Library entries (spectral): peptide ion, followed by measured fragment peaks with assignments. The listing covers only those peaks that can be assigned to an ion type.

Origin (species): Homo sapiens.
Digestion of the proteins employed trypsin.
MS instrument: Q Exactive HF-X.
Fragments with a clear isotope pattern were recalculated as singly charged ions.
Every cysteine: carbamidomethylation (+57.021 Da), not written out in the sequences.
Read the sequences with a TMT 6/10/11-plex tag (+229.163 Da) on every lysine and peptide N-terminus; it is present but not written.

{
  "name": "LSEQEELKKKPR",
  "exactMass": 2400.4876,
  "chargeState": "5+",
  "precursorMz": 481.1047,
  "productMz": [102.055, 175.120, 230.171, 343.255, 430.288, 477.504, 477.702, 477.902, 478.102, 559.331, 1457.034, 1586.077, 1697.096, 1715.121, 1826.155, 1843.179, 2041.229, 2059.256],
  "abundance": [30, 47, 100, 33, 37, 17, 37, 28, 17, 33, 37, 51, 20, 43, 46, 44, 22, 73],
  "ann": ["immonium E", "y1", "tag ion", "b1", "b2", "precursor-H2O^5", "precursor-NH3^5", "precursor-NH3^5 M+1", "precursor-NH3^5 M+2", "b3", "y6", "y7", "y8-H2O", "y8", "y9-NH3", "y9", "y11-H2O", "y11"]
}
Confidence: 99%

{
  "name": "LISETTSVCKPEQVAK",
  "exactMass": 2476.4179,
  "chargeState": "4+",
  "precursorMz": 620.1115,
  "productMz": [102.055, 230.171, 355.162, 376.277, 447.314, 456.340, 525.359, 543.373, 546.383, 672.415, 755.452, 773.460, 900.538, 943.532, 1257.795, 1417.828, 1516.897, 1603.929],
  "abundance": [11, 100, 10, 37, 37, 19, 10, 14, 14, 29, 12, 18, 20, 16, 11, 29, 7, 9],
  "ann": ["immonium E", "tag ion", "int. PEQ", "y1", "y2", "b2", "b3-H2O", "b3", "y3", "b4", "b5-H2O", "b5", "y6", "b7-H2O", "y7", "y8", "y9", "y10"]
}
Confidence: 99%

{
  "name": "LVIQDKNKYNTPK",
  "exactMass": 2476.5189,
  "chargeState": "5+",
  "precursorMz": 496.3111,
  "productMz": [101.071, 136.076, 216.099, 230.171, 237.169, 315.260, 343.255, 376.277, 414.329, 442.324, 473.330, 555.408, 798.495, 829.569, 1155.752, 1599.060, 1609.043, 1627.056, 1762.124, 1790.120, 1876.168, 1904.167],
  "abundance": [9, 26, 7, 84, 21, 10, 45, 45, 8, 86, 100, 28, 6, 7, 8, 37, 4, 43, 18, 13, 7, 38],
  "ann": ["immonium Q", "immonium Y", "int. NT", "tag ion", "y2^2", "a1", "b1", "y1", "a2", "b2", "y2", "b3", "b5", "int. KNK", "b6", "a8", "b8-H2O", "b8", "a9", "b9", "a10", "b10"]
}
Confidence: 99%